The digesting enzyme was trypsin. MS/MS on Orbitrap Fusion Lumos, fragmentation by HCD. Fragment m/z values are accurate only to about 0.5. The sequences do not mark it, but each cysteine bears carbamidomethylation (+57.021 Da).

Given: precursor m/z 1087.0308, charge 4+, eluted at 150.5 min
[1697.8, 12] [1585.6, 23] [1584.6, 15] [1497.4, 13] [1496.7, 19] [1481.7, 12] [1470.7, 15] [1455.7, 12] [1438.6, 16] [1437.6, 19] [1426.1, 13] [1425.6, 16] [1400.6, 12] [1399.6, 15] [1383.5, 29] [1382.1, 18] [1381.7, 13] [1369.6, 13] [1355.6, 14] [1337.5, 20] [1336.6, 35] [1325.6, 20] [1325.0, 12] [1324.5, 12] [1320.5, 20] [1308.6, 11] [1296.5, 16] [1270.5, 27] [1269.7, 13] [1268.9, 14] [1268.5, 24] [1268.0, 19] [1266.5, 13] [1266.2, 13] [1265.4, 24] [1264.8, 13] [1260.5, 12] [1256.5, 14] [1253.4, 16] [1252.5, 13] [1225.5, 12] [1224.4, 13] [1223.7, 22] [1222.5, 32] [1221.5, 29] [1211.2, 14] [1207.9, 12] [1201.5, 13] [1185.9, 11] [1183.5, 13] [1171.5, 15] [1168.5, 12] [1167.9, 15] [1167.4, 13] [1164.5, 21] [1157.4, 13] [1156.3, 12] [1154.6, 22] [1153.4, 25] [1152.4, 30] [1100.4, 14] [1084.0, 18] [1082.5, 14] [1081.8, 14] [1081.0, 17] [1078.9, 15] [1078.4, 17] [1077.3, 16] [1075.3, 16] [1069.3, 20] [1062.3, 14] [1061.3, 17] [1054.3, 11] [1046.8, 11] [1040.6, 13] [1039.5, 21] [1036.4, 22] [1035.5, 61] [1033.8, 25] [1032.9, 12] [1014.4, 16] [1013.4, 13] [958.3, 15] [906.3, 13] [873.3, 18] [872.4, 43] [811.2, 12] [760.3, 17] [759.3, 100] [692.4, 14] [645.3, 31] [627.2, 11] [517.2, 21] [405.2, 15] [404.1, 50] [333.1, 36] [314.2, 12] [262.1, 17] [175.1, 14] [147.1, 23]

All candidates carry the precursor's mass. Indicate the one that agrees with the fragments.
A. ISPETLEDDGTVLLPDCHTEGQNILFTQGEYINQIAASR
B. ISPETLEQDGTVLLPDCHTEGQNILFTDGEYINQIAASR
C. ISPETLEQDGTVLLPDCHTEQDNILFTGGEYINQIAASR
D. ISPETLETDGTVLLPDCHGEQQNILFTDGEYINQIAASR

Answer: B
Matching the b and y ions to the spectrum gives 17 for A, 28 for B, 20 for C and 22 for D.

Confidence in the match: 99%
Identified fragments:
y1: 175.1
y2: 262.1
y3: 333.1
y4: 404.1
y5: 517.2
y6: 645.3
y7: 759.3
y8: 872.4
y9: 1035.5
y10: 1164.5
y11: 1221.5
y12: 1336.6
y13: 1437.6
y14: 1584.6
y15: 1697.8
y25++: 1425.6
y26++: 1481.7
b9: 1013.4
b11: 1171.5
b12: 1270.5
b14: 1496.7
b22++: 1211.2
b23++: 1268.5
b24++: 1324.5
b12-H2O: 1252.5
a13: 1355.6
prec-H2O++++: 1082.5
y4 isotope: 405.2
y7 isotope: 760.3
y8 isotope: 873.3
y9 isotope: 1036.4
y12 isotope: 1337.5
y13 isotope: 1438.6